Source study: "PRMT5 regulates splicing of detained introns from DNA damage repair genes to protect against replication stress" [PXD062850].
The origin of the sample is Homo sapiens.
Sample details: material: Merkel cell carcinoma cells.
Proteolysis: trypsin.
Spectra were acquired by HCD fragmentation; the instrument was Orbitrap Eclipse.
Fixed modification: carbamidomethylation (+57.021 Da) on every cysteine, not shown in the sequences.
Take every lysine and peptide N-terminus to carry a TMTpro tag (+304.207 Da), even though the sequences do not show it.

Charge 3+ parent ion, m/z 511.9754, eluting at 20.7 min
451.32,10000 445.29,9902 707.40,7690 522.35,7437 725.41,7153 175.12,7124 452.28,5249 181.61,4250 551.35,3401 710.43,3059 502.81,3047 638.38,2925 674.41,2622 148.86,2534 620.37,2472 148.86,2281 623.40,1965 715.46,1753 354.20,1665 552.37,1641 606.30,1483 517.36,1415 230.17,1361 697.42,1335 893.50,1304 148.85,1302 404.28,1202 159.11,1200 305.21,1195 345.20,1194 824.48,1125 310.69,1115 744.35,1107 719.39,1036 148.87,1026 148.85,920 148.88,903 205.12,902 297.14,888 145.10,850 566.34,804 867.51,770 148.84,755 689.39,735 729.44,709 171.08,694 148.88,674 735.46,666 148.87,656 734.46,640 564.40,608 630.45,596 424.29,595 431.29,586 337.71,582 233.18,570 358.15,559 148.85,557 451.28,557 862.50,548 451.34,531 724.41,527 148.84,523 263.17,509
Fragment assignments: 305.21 [tag ion]; 424.29 [a1]; 451.32 [y1]; 452.28 [b1]; 522.35 [y2]; 551.35 [b2]; 620.37 [b3-H2O]; 623.40 [y3]; 638.38 [b3]; 697.42 [a4]; 707.40 [b4-H2O]; 710.43 [y4]; 725.41 [b4]; 824.48 [b5]; 893.50 [b6-H2O]
Match: FVSSVSTAK
Reliability: 99%
Other possibilities: none
Modified residues: only the fixed ones
Calculated mass: 1532.9059 Da
Mass error: -1.0 ppm
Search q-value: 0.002
Protein match: CDK5 regulatory subunit-associated protein 2 (CDK5RAP2, Q96SN8)
Position in protein: 1779-1787
Taxon: Homo sapiens
Stretches of unproven order: none